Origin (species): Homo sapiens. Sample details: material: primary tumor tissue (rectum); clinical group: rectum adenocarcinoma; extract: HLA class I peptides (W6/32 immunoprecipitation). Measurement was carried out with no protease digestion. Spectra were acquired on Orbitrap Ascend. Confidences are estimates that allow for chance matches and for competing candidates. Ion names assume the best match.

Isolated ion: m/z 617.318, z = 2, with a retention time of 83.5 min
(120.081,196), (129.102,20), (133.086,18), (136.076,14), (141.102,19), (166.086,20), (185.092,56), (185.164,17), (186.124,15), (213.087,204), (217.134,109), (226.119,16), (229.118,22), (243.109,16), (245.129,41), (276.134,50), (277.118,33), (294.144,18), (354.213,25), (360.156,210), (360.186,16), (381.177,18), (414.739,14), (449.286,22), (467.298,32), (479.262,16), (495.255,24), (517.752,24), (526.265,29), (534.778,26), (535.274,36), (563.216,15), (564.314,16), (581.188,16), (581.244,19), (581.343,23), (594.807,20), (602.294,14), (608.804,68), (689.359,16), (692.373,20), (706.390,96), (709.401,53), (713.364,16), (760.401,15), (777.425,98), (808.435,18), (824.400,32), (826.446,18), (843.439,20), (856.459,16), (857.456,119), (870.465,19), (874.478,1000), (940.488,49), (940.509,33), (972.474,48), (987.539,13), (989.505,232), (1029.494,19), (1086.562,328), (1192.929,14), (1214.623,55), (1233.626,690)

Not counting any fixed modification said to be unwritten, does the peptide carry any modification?
No, nothing to report.

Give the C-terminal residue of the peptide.
Phenylalanine (F).

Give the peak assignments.
Imm-F (120.081) | y1 (166.086) | int PD-28 (185.092) | int GK (186.124) | int PD (213.087) | a2 (217.134) | int PAG (226.119) | int NQ (243.109) | b2 (245.129) | y2-18 (276.134) | y2-17 (277.118) | y2 (294.144) | int PAGK (354.213) | b3 (360.156) | int PDPA (381.177) | int PAGKL (467.298) | y9^2+ (495.255) | b10-17^2+ (526.265) | b10^2+ (534.778) | y10-17^2+ (535.274) | int PAGKLN (581.343) | precursor-17^2+ (608.804) | y6-17 (689.359) | y6 (706.390) | b7 (713.364) | y7-17 (760.401) | y7 (777.425) | b8-18 (808.435) | b8 (826.446) | y8-17 (857.456) | y8 (874.478) | b9 (940.488) | y9-17 (972.474) | y9 (989.505) | y10 (1086.562) | precursor (1233.626)

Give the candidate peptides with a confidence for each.
FPDPAGKLNQF (confident, 99%)